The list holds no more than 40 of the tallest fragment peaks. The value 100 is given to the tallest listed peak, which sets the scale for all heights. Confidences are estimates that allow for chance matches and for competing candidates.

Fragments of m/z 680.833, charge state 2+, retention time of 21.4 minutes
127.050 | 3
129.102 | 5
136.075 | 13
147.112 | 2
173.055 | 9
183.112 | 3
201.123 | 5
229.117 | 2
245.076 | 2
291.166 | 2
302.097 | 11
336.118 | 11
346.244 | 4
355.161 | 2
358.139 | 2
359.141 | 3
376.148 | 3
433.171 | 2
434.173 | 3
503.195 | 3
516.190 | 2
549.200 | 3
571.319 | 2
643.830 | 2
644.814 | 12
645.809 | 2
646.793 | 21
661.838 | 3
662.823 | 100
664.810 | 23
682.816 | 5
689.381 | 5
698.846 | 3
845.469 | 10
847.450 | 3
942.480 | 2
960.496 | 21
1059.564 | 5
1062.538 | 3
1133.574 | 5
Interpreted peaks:
m/z 147.112: y1 +K
m/z 346.244: y3 +AK
m/z 689.381: y6 +DEV
m/z 845.469: y8 +GV
m/z 960.496: y9 +D
m/z 1059.564: y10 +V
m/z 173.055: b2 +GD
m/z 302.097: b3 +E
m/z 516.190: b5 +VD
m/z 129.102: y1-H2O
m/z 942.480: y9-H2O
Assignment: GDEVDGVDEVAKK
Assignment confidence: 99%
PTMs: none | Calculated monoisotopic mass: 1359.6518 Da | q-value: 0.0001 | Protein match: Poly [ADP-ribose] polymerase 1 (PARP1, P09874) | Protein positions: 210-222 | Protein's organism: Homo sapiens
Probable second peptide in the scan: EVATNSELVQSGK/2 at m/z 681.35, with b2 229.117, y3 291.166, y8 847.450, y10 1062.538, y11 1133.574

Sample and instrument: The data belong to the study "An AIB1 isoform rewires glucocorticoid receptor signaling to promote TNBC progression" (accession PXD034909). The analysed material came from Homo sapiens. Conditions of this sample: strain: HEK-293T; material: cells; genotype: transient overexpression of murine AIB1 exon 5 skipped isoform (AIB1∆5); time: 24 h after transfection; treatment: pull-down with anti-AIB1 antibody; extract: AIB1 immunoprecipitate. The peptides result from digestion with trypsin. Instrument and fragmentation method: Orbitrap Fusion Lumos, HCD.